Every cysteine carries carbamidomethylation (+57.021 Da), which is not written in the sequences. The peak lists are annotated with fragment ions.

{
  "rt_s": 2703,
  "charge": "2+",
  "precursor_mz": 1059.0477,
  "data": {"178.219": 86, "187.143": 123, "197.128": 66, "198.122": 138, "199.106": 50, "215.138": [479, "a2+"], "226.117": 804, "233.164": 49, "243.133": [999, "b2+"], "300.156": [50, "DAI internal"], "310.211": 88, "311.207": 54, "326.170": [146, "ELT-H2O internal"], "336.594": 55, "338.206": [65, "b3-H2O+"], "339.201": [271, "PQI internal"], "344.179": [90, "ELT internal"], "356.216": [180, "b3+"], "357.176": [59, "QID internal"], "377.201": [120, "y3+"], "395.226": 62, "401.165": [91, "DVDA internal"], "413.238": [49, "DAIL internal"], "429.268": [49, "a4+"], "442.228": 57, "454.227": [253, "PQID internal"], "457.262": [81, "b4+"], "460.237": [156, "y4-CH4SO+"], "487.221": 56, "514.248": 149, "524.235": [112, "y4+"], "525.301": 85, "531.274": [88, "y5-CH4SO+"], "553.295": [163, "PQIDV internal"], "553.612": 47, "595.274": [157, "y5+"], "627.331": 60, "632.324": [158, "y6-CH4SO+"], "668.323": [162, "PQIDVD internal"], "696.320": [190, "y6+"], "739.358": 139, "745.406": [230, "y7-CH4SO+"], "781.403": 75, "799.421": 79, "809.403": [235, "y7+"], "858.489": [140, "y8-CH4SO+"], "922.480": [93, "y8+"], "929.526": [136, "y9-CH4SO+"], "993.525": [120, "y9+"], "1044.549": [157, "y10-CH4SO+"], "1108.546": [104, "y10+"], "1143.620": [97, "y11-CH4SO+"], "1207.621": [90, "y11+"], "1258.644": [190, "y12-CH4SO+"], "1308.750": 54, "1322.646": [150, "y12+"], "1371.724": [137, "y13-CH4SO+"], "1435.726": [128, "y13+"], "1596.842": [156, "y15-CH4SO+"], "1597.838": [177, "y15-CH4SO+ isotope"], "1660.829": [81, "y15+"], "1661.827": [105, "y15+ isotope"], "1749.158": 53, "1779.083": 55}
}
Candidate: IELTPQIDVDAILTAM(ox)TEK - 99%
Theoretical neutral mass: 2116.0973 Da; Error: -7.8 ppm; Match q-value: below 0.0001; Neutral mass: 2116.081 Da; Residues whose order the peaks leave open: I1-E2, P5-Q6, T17-K19

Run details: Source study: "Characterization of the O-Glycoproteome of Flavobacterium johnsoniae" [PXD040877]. Origin (species): Flavobacterium johnsoniae UW101. Experimental condition: strain: UW101; material: soluble fraction; extract: SDS-PAGE gel bands, trypsin digest. The proteins were cleaved with trypsin. The instrument in this experiment was Orbitrap Fusion Lumos.